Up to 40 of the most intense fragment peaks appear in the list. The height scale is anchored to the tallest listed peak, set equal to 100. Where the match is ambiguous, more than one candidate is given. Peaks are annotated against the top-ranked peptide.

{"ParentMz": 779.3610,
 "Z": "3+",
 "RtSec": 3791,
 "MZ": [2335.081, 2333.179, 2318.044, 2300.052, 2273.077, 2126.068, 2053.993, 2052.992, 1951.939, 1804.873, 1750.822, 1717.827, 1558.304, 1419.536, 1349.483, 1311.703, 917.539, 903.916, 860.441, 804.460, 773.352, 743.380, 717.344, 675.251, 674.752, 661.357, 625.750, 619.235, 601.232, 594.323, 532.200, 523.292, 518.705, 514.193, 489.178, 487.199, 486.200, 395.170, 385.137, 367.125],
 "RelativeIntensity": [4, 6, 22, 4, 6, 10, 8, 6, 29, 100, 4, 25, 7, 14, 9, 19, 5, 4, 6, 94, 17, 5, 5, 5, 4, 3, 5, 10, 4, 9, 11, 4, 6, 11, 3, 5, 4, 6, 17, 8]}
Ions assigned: 523.29 [y_4], 594.32 [y_5], 804.46 [y_7], 917.54 [y_8], 1311.70 [y_12], 1717.83 [y_15], 1804.87 [y_16], 1951.94 [y_17], 2052.99 [y_18], 385.14 [b_4], 532.20 [b_5], 619.24 [b_6], 674.75 [b_12^2], 1419.54 [b_13], 367.13 [b_4-H2O], 514.19 [b_5-H2O], 601.23 [b_6-H2O], 773.35 [precursor-H2O^3], 395.17 [int(GHEA)], 675.25 [b_12^2 13C], 2053.99 [y_18 13C]
Proposed peptide: [Gln->pyro-Glu]-QGDTFSC[Carbamidomethyl]M[Oxidation]VGHEALPLAFTQK (prob. 0.99)
Molecular formula: C102H154N26O33S2
Error: -0.1 ppm
Backbone bonds with an ion: 10 of 20
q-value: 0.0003
Precursor neutral mass: 2335.061 Da
Order taken from the database: Q1-D3, C7-V9, G10-E12, P15-L16, F18-K21

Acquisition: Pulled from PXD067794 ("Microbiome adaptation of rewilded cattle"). Sample origin: Bos taurus. The study examines the gut microbiome of a herd of rewilded cattle foraging on forest plants, grasses and seaweeds, using metagenomics, metaproteomics and plant DNA sequencing. Faecal samples from one collection period were analysed by metaproteomics to see which forages are digested and how microbial functions look. Sample details: material: feces; setting: rewilded free-ranging herd, forest and coastal foraging; extract: microbial cell protein, in-gel tryptic digest. Protease used: trypsin. The mass spectrometer was timsTOF Pro.